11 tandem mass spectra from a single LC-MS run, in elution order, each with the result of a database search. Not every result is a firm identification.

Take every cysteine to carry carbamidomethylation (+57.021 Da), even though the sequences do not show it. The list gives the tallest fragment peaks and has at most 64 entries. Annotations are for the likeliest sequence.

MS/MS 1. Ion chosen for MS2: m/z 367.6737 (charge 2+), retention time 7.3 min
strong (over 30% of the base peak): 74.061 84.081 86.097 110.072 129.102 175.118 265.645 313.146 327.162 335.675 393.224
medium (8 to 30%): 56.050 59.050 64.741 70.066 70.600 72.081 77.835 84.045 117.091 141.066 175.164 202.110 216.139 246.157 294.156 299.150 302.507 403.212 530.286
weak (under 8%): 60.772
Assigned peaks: nothing assigned
ID: no reliable match

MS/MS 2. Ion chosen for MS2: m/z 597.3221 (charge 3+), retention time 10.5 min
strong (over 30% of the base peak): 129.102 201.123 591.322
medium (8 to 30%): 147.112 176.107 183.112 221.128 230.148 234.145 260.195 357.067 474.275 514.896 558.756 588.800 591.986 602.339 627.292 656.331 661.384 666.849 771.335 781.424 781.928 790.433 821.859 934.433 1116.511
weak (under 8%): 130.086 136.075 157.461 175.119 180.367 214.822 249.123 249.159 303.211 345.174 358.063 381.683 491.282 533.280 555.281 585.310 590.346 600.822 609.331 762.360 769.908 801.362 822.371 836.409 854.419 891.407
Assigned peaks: nothing assigned
ID: unassigned

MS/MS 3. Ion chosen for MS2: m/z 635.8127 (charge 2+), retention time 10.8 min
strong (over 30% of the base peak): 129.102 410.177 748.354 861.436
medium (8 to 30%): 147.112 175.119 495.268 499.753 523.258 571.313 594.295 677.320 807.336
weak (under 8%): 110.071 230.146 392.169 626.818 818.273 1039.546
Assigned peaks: 175.12: y1 +R, 677.32: y6, 748.35: y7 +A, 861.44: y8 +I, 499.75: y9++ +H, 410.18: b5, 523.26: b6 +I, 594.30: b7 +A, 392.17: b5-H2O, 495.27: a6, 110.07: immonium H
ID: GAGSHIAANTSER
Probability correct: 0.90
Competing matches: none in contention

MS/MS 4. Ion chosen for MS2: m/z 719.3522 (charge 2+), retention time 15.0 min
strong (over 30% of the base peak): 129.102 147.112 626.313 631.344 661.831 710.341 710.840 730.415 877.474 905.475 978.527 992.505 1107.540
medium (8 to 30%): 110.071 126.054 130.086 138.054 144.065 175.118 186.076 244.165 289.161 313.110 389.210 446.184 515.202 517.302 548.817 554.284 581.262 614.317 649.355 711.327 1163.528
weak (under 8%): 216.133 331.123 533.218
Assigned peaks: 147.11: y1 +K, 389.21: y3 +NQ, 517.30: y4 +K, 631.34: y5 +N, 730.42: y6 +V, 877.47: y7 +F, 978.53: y8 +T, 554.28: y9++ +E, 626.31: y11++ +GS, 331.12: b4, 1163.53: b11, 129.10: y1-H2O, 130.09: y1-NH3, 614.32: y5-NH3, 313.11: b4-H2O, 710.34: prec-H2O++, 710.84: prec-NH3++
ID: ADGSETFVNKNQK
Probability correct: 0.99
Competing matches: none in contention
Likely interfering peptide: DSKDSPVKYEGGR (2+), giving 175.12: y1, 289.16: y3, 446.18: b4, 533.22: b5, 581.26: y5, 905.48: y8, 992.51: y9

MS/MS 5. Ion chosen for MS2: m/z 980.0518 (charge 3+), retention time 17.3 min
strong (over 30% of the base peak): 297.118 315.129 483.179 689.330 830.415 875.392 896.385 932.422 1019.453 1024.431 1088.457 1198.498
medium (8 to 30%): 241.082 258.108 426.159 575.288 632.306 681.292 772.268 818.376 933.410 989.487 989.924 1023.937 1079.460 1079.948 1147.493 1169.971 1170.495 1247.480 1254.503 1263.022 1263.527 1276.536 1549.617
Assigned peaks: nothing assigned
ID: no peptide assigned

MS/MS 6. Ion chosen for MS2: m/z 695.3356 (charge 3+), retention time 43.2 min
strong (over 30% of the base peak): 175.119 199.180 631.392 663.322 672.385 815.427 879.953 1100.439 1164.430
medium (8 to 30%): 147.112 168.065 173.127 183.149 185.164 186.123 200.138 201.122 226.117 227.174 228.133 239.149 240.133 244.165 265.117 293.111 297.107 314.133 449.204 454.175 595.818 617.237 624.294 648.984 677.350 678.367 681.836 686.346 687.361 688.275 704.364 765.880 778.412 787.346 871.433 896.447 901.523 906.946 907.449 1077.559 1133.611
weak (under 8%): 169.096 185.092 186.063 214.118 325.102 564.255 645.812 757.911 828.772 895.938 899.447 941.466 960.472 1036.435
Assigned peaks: nothing assigned
ID: unidentified

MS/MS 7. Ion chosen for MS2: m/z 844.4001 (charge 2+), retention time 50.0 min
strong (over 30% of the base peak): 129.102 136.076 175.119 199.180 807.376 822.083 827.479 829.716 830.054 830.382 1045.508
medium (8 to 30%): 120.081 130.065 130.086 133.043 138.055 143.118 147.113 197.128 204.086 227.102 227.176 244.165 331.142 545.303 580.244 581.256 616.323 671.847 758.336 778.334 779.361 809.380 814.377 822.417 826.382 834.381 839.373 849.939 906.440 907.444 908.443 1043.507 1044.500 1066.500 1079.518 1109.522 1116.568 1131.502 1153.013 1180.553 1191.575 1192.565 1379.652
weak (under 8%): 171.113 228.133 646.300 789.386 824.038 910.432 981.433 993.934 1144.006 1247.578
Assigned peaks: nothing assigned
ID: unidentified

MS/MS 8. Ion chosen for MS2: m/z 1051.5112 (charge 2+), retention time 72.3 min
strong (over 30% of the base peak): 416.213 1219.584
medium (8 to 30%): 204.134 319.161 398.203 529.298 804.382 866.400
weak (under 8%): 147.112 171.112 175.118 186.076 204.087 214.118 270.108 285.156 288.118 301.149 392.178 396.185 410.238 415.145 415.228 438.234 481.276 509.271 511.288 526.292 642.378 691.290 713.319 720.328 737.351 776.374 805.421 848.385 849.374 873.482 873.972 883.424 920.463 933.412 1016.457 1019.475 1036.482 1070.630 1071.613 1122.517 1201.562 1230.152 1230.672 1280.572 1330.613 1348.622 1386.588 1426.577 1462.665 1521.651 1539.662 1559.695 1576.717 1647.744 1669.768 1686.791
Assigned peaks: nothing assigned
ID: no confident match

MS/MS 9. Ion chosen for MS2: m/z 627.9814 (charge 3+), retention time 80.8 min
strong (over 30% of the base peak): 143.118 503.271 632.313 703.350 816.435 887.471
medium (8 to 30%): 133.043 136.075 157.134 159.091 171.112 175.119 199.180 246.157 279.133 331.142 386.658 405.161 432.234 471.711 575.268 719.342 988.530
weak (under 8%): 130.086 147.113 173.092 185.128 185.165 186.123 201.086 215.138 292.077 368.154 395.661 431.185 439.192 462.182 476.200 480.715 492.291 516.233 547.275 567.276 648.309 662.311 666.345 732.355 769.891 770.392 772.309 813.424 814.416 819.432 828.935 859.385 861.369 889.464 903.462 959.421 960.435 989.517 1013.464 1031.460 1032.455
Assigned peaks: nothing assigned
ID: none found

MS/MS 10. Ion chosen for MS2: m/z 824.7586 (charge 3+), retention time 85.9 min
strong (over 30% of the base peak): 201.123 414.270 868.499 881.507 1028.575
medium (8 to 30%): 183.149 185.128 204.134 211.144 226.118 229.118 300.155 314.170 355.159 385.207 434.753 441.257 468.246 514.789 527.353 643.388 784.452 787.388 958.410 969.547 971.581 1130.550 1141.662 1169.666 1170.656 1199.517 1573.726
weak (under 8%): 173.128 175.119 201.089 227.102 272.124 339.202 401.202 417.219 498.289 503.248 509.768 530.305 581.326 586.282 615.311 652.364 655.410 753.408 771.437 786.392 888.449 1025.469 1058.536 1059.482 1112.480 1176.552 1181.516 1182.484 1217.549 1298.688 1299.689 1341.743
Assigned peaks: 204.13: y2 +GK, 414.27: y4 +PL, 527.35: y5 +L, 655.41: y6 +Q, 784.45: y7 +E, 881.51: y8 +P, 441.26: y8++, 1028.58: y9 +F, 514.79: y9++, 1141.66: y10 +I, 229.12: b2 +DI, 300.16: b3 +A, 401.20: b4 +T, 586.28: b6 +NA, 958.41: b9 +ENE, 1112.48: b11-H2O, 1199.52: b12-H2O, 1573.73: b15-NH3, 201.12: a2, 183.15: internal LP-CO, 211.14: internal LP, 227.10: internal PE, 339.20: internal QLP, 355.16: internal PEQ, 468.25: internal PEQL
ID: DIATNAENETASIIFPEQLPLGK as its M+1 isotope
Probability correct: 0.90
Competing matches: none in contention
Likely interfering peptide: LAEALTATASQLESLTPQLINAGR (3+), giving 175.12: y1, 185.13: b2, 314.17: b3, 385.21: b4, 417.22: y4, 498.29: b5, 530.31: y5, 643.39: y6, 868.50: y8, 969.55: y9, 1169.67: y11

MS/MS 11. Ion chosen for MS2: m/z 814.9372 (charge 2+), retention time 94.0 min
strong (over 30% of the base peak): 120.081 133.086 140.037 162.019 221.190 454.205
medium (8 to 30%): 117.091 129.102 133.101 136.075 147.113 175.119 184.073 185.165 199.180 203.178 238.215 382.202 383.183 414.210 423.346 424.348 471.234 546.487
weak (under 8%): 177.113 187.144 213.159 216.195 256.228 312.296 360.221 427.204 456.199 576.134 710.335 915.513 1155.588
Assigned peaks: nothing assigned
ID: no peptide assigned

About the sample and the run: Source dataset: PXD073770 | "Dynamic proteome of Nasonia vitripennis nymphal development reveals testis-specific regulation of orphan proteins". organism=Nasonia vitripennis. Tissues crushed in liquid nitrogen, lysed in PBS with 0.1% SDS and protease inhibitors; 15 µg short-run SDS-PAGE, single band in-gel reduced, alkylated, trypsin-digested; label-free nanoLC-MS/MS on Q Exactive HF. Protease used: trypsin. Analysis was carried out on Q Exactive HF.